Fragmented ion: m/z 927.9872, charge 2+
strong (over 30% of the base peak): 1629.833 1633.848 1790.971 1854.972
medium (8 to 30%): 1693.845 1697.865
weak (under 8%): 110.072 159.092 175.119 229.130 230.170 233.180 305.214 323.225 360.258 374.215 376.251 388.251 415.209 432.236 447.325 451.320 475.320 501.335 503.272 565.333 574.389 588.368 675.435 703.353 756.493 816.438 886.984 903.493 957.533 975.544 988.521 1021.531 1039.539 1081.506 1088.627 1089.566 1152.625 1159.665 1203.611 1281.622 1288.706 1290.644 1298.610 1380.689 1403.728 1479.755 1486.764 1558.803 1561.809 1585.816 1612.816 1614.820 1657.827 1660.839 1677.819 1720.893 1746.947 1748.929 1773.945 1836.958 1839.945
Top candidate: [TMTpro]-M[Oxidation]LSNTTAIAEAWAR
Estimated confidence: 90%
Chemical formula: C74[13C]7H132N20[15N]2O25S
Calculated monoisotopic mass: 1853.9630 Da
Error: -1.7 ppm
Bonds covered: 10 of 13
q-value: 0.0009
Precursor neutral mass: 1853.960 Da
Identified fragments: 1854.972 (parent), 1290.644 (y12), 1403.728 (y13), 503.272 (y4), 175.119 (y1), 1203.611 (y11), 988.521 (y9), 305.214 (intact tag), 1088.627 (b8-CH4SO), 1089.566 (y10), 703.353 (y6), 1021.531 (b7-H2O), 1288.706 (b10-CH4SO), 975.544 (b7-CH4SO), 1152.625 (b8), 1039.539 (b7), 501.335 (b2-CH4SO), 159.092 (Imm-W), 816.438 (y7), 415.209 (y3-NH3), 565.333 (b2), 229.130 (y2-NH3), 1159.665 (b9-CH4SO), 432.236 (y3), 588.368 (b3-CH4SO)

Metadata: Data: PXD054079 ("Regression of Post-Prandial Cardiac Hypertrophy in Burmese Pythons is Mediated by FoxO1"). Taxon: Python bivittatus. Sample details: material: heart ventricle tissue; mixed: pooled feeding timepoints (TMT multiplex). enzyme=trypsin. Instrument: Q Exactive HF-X. Fragment peaks have been charge-reduced to 1+ wherever their charge could be determined.